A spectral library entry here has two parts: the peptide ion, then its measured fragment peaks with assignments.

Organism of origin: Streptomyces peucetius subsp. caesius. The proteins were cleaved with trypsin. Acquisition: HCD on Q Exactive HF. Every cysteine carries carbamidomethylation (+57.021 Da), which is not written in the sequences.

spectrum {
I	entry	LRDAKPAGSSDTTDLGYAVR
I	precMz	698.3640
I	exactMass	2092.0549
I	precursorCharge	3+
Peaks
158.092, 13 [y1-NH3]
166.061, 17
169.097, 26 [PA internal]
175.119, 47 [y1]
186.124, 10
189.087, 10 [DT-CO internal]
201.122, 12
207.113, 14
217.082, 10 [DT internal]
223.157, 16
226.119, 29 [PAG internal]
227.103, 12
234.122, 15
251.150, 53
253.164, 11 [b2-NH3]
270.191, 10 [b2]
285.789, 11
288.205, 11
301.514, 28
337.297, 9
345.225, 13 [y3]
378.089, 9
385.218, 19 [b3]
448.748, 12 [b9(2+)]
456.257, 13 [b4]
473.284, 26
540.778, 12 [b11-H2O(2+)]
542.786, 14
549.782, 53 [b11(2+)]
565.312, 100 [y5]
579.327, 18
584.354, 76 [b5]
591.312, 56
608.779, 11
614.328, 14
653.367, 13
655.389, 15
678.393, 80 [y6]
681.308, 12
692.349, 13 [parent-H2O(3+)]
692.688, 24 [parent-NH3(3+)]
708.338, 30 [b14(2+)]
793.417, 59 [y7]
842.426, 11
894.478, 57 [y8]
895.467, 26
931.477, 13
932.483, 29
955.501, 14
957.491, 12
995.510, 54 [y9]
1098.528, 13
1110.542, 27 [y10]
1144.586, 56
1197.563, 27 [y11]
1284.595, 20 [y12]
1341.615, 25 [y13]
}
Posterior probability: 99%

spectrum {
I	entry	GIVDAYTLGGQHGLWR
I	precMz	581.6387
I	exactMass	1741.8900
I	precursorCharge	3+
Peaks
120.081, 18
129.102, 5
136.076, 59 [immonium Y]
143.081, 10
143.118, 100 [a2]
158.092, 6 [y1-NH3]
159.077, 6 [DA-CO internal]
169.097, 14
169.134, 5
171.113, 39 [b2]
175.119, 23 [y1]
187.072, 7 [DA internal]
187.108, 8 [VD-CO internal]
187.144, 15 [TL-CO internal]
192.101, 6
195.088, 9 [HG internal]
201.087, 8
201.123, 8
207.113, 8 [AY-CO internal]
214.118, 8
215.103, 25 [VD internal]
215.139, 8 [TL internal]
223.155, 10
224.161, 13
235.108, 7 [AY internal]
237.129, 6
244.094, 6
246.155, 16
247.109, 8 [YT-H2O internal]
251.150, 16
261.157, 7
265.119, 13 [YT internal]
286.139, 14 [VDA internal]
301.506, 9
318.146, 8 [AYT-H2O internal]
336.155, 7 [AYT internal]
343.160, 6
350.135, 6 [DAY internal]
360.192, 6
361.199, 7 [y2]
366.179, 23
369.177, 7
433.172, 11
446.237, 8
455.735, 13 [y8(2+)]
479.260, 10
495.757, 7
512.276, 15 [y9(2+)]
531.305, 21 [y4]
543.288, 20
562.800, 10 [y10(2+)]
635.327, 6 [b13(2+)]
644.328, 13 [y11(2+)]
668.366, 19 [y5]
707.374, 14
739.404, 8
796.430, 11 [y6]
820.452, 9
853.451, 39 [y7]
910.464, 75 [y8]
912.457, 7
990.509, 9
1023.550, 28 [y9]
1124.592, 24 [y10]
}
Posterior probability: 99%